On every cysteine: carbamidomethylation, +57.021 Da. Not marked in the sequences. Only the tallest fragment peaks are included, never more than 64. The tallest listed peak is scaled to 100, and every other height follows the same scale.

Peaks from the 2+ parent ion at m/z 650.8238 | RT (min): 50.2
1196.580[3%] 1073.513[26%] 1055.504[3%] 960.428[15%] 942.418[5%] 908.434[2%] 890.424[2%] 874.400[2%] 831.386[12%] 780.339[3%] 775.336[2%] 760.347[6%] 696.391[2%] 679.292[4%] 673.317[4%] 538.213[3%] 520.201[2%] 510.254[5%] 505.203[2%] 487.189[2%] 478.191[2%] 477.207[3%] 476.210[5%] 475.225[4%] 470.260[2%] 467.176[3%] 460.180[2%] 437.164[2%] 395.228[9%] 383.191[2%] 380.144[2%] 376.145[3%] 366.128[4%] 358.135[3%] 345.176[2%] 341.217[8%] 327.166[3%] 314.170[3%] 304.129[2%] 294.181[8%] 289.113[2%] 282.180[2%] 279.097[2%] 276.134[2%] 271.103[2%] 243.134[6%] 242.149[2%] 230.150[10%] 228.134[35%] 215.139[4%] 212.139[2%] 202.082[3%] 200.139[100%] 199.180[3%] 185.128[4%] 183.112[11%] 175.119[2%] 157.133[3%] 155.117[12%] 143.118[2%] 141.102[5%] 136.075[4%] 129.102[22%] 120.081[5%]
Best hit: NILEASYDTKF [confident, 99%]
PTMs: none
Formula: C59H89N13O20
Calculated mass: 1299.6347 Da
Mass error: -1.3 ppm
Matched intensity: 69%
Backbone bonds with an ion: 8 of 10
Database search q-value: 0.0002
Precursor neutral mass: 1299.633 Da
Labelled peaks:
294.181: y(2)
395.228: y(3)
510.254: y(4)
673.317: y(5)
760.347: y(6)
831.386: y(7)
960.428: y(8)
1073.513: y(9)
228.134: b(2)
341.217: b(3)
470.260: b(4)
942.418: y(8)-H2O
1055.504: y(9)-H2O
200.139: a(2)
212.139: int. TK-H2O
215.139: int. LE-CO
230.150: int. TK
243.134: int. LE
279.097: int. YD
314.170: int. LEA
327.166: int. DTK-H2O
345.176: int. DTK
366.128: int. SYD
380.144: int. YDT
437.164: int. ASYD
467.176: int. SYDT
120.081: F immonium
136.075: Y immonium

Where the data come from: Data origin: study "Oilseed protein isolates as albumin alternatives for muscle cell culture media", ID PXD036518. Conditions of this sample: organism: Glycine max; material: soybean protein isolate; extract: alkaline extraction, acid precipitation, soluble at pH 7.2, ultrafiltration 3 kDa. enzyme=trypsin. Spectra were recorded on Orbitrap Exploris 480 using HCD fragmentation.